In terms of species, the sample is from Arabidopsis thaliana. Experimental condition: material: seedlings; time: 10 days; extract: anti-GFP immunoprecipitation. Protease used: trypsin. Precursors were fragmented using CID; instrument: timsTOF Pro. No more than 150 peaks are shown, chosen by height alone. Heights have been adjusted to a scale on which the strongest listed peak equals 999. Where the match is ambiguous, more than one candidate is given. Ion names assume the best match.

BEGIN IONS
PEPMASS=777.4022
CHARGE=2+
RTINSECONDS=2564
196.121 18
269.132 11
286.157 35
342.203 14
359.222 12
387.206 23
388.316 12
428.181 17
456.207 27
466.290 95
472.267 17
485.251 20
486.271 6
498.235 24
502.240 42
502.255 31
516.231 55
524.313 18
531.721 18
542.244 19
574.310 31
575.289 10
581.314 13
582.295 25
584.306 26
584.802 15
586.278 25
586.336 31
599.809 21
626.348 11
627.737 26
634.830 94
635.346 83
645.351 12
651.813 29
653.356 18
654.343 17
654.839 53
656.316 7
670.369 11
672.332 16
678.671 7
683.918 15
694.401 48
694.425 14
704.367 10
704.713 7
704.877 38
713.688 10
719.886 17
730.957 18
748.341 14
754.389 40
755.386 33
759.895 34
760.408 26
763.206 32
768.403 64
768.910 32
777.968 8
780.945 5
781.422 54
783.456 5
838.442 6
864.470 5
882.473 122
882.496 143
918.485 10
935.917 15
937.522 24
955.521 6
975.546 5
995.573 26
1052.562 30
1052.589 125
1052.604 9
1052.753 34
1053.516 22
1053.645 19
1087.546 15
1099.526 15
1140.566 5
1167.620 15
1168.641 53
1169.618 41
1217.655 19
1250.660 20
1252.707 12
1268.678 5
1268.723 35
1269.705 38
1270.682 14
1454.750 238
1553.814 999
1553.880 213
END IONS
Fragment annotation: y4 581.314, y5 694.401, y6 781.422, y7 882.473, y8 995.573, y9 1052.562, y10 1167.620, y10++ 584.306, y11 1268.678, y11++ 634.830, y12 1454.750, b2 286.157, b3 387.206, b4 502.240, b6 672.332, y7-H2O 864.470, y10-H2O++ 575.289, y11-H2O 1250.660, precursor-H2O++ 768.403, precursor 1553.814, precursor-H2O++ iso1 768.910
Putative peptide: VWTDGLTSLDRYK [0.99]
Modifications: none; Elemental formula: C70H108N18O22; Calculated mass: 1552.7886 Da; Mass error: +0.8 ppm; Backbone bonds with an ion: 9 of 12; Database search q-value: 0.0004; Neutral mass: 1552.790 Da; Order taken from the database: D10-K13